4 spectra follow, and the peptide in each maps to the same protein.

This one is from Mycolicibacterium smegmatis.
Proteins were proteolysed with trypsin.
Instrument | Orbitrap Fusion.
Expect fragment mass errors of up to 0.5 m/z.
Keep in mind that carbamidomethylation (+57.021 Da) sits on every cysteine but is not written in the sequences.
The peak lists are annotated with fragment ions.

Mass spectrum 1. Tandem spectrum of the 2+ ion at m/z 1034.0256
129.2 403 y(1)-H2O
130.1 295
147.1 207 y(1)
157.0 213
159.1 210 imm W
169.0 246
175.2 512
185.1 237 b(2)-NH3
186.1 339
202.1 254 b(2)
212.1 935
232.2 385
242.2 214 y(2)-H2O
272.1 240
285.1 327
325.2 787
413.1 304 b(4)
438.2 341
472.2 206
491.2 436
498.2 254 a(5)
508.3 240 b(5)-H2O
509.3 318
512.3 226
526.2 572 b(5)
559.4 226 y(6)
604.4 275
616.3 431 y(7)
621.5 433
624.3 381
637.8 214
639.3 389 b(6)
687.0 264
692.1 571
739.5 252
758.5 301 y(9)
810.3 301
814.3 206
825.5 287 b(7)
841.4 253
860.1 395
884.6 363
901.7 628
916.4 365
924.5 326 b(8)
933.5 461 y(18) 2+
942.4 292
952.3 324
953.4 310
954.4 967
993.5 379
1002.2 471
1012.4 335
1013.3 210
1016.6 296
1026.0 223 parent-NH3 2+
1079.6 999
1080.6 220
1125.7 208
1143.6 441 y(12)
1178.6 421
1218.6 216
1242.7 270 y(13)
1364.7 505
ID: SNPNLLWVHTM(ox)AAGGGGQIK
Match probability: 99%
Also possible: -

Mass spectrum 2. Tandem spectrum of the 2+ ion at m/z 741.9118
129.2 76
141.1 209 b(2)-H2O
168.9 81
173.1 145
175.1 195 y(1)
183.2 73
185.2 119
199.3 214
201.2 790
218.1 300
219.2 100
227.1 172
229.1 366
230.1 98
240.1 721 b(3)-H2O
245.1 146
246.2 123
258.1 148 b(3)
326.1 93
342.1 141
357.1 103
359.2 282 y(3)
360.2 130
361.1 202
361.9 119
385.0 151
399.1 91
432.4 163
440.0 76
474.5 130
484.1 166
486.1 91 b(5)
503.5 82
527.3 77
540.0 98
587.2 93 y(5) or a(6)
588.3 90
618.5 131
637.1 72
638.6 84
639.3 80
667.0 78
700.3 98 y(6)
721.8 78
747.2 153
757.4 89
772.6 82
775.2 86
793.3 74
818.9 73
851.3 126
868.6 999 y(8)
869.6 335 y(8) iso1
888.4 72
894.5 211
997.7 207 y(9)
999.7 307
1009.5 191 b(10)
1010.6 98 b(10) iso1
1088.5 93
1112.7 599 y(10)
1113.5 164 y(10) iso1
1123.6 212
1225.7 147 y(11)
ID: GTVIDEPALIDALR
Match probability: 99%
Also possible: -

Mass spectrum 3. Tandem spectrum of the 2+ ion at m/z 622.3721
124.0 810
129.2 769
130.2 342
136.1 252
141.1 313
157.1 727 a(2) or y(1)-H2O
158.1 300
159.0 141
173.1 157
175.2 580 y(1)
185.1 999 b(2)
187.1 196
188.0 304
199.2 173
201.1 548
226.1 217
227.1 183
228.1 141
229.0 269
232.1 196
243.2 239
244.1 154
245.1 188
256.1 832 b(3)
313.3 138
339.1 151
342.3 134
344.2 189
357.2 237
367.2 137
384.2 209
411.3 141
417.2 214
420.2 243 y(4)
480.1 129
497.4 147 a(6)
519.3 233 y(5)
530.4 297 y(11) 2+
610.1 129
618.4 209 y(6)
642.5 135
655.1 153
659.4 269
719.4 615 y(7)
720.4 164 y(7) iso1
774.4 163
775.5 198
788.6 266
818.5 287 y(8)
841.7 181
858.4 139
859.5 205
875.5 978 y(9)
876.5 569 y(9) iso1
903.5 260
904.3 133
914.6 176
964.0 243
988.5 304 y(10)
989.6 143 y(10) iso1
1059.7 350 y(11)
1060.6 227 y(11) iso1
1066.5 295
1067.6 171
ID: LAALGVTVVGTSR
Match probability: 99%
Also possible: -

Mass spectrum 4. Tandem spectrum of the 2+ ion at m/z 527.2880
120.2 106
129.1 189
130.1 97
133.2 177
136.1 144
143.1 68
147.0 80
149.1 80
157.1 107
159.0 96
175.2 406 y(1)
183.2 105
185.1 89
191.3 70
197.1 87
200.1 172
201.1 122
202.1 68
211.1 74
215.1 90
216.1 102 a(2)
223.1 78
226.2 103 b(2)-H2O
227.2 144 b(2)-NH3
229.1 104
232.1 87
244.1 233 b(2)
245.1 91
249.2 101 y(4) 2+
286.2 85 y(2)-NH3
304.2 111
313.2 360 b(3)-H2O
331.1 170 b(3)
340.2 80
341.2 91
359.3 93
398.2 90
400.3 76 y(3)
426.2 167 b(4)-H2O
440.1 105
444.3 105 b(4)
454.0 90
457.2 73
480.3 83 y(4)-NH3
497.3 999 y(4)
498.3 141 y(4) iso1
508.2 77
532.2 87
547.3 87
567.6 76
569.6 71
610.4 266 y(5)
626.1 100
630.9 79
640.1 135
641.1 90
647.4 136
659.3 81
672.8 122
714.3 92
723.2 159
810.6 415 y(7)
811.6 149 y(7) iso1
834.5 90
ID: DQSLLPPQR
Match probability: 99%
Also possible: -

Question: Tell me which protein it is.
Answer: D-isomer specific 2-hydroxyacid dehydrogenase, NAD-binding (MSMEG_3422, A0QXT8).

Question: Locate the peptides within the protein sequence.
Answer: DQSLLPPQR (27-35), SNPNLLWVHTMAAGGGGQIK (83-102), LAALGVTVVGTSR (184-196), GTVIDEPALIDALR (257-270).

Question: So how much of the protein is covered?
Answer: 56 of 343 residues (16%).